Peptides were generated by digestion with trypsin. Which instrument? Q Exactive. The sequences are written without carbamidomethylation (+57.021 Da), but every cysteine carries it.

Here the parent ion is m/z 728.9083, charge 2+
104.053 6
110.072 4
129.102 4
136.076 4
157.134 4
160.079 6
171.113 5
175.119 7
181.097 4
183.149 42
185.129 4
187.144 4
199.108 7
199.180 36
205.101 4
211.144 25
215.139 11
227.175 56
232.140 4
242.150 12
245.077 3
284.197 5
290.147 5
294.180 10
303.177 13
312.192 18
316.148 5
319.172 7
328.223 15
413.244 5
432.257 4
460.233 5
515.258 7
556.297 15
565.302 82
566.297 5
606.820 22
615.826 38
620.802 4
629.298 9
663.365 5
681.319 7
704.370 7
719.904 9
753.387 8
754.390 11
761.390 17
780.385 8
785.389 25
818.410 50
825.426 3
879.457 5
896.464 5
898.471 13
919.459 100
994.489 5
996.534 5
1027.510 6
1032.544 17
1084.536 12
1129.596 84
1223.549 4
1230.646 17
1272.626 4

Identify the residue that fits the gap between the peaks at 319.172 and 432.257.
The match is leucine or isoleucine (L/I): gap 113.085, residue mass 113.084.

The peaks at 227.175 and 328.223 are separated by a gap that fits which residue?
Subtraction gives 101.048, which matches the residue mass of threonine (T) (101.048).

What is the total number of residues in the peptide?
Number of residues: 15.

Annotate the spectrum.
919.459	y10
1129.596	y12
565.302	y12^2
227.175	b2
818.410	y9
183.149	PI-28 internal
615.826	y13^2
199.180	a2
211.144	PI internal
606.820	y13-18^2
312.192	LTP internal
1032.544	y11
1230.646	y13
761.390	y8
556.297	y12-18^2
328.223	b3
242.150	QI internal
215.139	LT internal
294.180	LTP-18 internal
719.904	parent-18^2
319.172	y3
175.119	y1
199.108	TP internal
704.370	y7
460.233	y10^2
663.365	y14-18^2
171.113	TP-28 internal
181.097	TP-18 internal
432.257	y4
187.144	LT-28 internal
232.140	y2

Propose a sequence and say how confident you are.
{"ILTPITGGSGQISGR": "very strong"}

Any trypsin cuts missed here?
None present.